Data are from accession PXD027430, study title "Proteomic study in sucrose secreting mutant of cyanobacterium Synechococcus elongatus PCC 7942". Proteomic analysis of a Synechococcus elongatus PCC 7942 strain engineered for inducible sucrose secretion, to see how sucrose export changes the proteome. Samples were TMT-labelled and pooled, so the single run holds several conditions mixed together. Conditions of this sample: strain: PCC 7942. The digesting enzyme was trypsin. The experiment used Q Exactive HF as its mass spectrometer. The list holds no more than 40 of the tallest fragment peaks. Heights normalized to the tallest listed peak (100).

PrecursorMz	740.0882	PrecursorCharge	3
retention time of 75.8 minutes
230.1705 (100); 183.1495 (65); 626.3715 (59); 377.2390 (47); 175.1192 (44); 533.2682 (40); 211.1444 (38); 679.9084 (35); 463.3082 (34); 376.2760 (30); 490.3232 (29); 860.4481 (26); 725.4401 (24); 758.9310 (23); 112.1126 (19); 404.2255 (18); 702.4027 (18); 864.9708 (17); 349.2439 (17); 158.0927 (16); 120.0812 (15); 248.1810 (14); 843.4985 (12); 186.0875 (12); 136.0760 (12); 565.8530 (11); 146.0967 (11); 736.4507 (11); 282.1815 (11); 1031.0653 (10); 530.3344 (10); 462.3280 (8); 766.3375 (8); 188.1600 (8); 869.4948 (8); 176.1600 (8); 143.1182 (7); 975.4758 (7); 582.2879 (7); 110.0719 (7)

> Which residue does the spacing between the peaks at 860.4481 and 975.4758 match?
The distance between the peaks is 115.0277, which fits the residue mass of aspartate (D), 115.0269.

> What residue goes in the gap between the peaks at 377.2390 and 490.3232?
A difference of 113.0842 is observed; it matches leucine or isoleucine (L/I), residue mass 113.0841.

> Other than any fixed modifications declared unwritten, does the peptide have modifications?
Yes - a TMT 6/10/11-plex tag on the N-terminus and a TMT 6/10/11-plex tag on K5.

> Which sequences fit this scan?
(+229.16)-FLPDK(+229.16)AIDLVDESAAR
Estimated confidence: 99%

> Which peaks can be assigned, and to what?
[(230.1705, "whole tag"), (183.1495, "int. LP-CO"), (377.2390, "b1+"), (175.1192, "y1+"), (533.2682, "y5+"), (211.1444, "int. LP"), (679.9084, "b8++"), (490.3232, "b2+"), (860.4481, "y8+"), (758.9310, "y12++"), (404.2255, "y4+"), (702.4027, "b4+"), (864.9708, "y14++"), (349.2439, "a1+"), (158.0927, "y1-NH3+"), (120.0812, "imm(F)"), (843.4985, "b11++"), (565.8530, "b6++"), (736.4507, "b9++"), (530.3344, "b5++"), (462.3280, "a2+"), (869.4948, "int. PDK(+229.16)AID"), (975.4758, "y9+")]